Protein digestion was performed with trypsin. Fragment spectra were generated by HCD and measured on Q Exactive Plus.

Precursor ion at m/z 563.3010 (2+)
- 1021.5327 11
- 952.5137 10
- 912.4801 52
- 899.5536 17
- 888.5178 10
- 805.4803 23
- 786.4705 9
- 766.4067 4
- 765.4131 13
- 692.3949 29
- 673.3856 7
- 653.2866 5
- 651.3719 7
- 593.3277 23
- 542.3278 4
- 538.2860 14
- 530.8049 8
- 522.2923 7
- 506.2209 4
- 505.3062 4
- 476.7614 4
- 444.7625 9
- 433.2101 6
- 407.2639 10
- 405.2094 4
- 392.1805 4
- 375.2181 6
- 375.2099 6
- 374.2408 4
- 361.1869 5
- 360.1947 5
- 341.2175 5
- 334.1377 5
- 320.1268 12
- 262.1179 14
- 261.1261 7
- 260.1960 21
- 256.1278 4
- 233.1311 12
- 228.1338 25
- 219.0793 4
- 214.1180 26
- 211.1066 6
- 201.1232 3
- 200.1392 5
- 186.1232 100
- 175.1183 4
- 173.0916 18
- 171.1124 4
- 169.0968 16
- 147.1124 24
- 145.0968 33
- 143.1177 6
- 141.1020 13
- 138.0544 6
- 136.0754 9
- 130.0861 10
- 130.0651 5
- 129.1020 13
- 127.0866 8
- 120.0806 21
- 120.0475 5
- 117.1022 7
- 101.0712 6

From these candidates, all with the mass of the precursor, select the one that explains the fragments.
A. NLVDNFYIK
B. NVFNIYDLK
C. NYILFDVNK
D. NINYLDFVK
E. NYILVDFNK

B = NVFNIYDLK. Match counts for b and y ions: 3 for A, 8 for B, 1 for C, 2 for D and 1 for E.

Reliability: 0.99
Explained peaks: 147.1124 -> y1 +K, 260.1960 -> y2 +L, 538.2860 -> y4 +YD, 651.3719 -> y5 +I, 765.4131 -> y6 +N, 912.4801 -> y7 +F, 214.1180 -> b2 +NV, 361.1869 -> b3 +F, 129.1020 -> y1-H2O, 130.0861 -> y1-NH3, 186.1232 -> a2, 392.1805 -> IYD internal, 506.2209 -> NIYD internal, 120.0806 -> Imm-F, 136.0754 -> Imm-Y
Probable second peptide in the scan: VQLLADINLK [z=2] - 228.1338 -> b2, 341.2175 -> b3, 374.2408 -> y3, 673.3856 -> y6, 786.4705 -> y7, 899.5536 -> y8